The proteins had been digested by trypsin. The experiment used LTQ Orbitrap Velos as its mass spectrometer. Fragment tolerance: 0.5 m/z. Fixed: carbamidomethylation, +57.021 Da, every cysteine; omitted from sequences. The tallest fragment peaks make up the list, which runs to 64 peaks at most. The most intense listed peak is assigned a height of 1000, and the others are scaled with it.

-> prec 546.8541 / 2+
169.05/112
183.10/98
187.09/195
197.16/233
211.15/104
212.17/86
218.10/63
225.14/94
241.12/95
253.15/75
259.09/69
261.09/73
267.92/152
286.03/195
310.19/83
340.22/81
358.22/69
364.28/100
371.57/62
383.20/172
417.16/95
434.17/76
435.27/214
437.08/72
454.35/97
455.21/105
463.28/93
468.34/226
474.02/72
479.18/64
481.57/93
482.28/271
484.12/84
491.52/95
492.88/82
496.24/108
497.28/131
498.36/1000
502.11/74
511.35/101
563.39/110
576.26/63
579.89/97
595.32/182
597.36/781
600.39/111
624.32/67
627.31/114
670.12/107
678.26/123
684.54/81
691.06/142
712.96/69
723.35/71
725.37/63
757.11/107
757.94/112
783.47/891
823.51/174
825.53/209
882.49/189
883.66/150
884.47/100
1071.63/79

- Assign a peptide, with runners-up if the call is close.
  #1 LPVWVPIIR - confident, 99%

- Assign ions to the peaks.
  {"183.10": "a2", "211.15": "b2", "310.19": "b3", "383.20": "y3-H2O", "496.24": "b4", "498.36": "y4", "595.32": "b5", "597.36": "y5", "783.47": "y6", "882.49": "y7"}